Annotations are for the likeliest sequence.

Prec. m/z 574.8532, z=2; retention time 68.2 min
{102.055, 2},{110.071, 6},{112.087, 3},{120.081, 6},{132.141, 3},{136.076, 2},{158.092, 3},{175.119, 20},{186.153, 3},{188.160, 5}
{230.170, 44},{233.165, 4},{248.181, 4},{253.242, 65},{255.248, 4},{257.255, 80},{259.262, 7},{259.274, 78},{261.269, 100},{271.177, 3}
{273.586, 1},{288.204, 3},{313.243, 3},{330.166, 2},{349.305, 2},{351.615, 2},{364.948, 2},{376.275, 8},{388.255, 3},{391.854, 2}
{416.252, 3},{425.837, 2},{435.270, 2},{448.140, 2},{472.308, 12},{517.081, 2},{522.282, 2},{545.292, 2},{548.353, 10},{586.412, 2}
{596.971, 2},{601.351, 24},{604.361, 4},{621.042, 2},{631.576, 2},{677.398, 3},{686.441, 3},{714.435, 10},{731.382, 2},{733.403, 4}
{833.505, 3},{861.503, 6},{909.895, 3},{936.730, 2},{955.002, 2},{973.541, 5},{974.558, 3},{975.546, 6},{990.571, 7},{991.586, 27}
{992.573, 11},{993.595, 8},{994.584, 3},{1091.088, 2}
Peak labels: 102.055 = imm. E; 112.087 = imm. R-NH3; 120.081 = imm. F; 158.092 = y1-NH3; 175.119 = y1; 230.170 = cleaved tag; 271.177 = y2-NH3; 288.204 = y2; 435.270 = y3; 472.308 = b2; 548.353 = y4; 601.351 = b3; 677.398 = y5; 686.441 = a4; 714.435 = b4; 833.505 = a5; 861.503 = b5
Peptide call: NK[+229.1629]EIFLR (prob. 98%)
Modifications: a TMT 6/10/11-plex tag on K2 | Intensity explained: 24% | Order not fixed by the main ion series: N1-K2

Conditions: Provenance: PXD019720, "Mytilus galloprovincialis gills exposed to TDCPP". The biological source of the sample is Mytilus galloprovincialis. The enzyme used for digestion was trypsin. Instrument | LTQ Orbitrap Elite.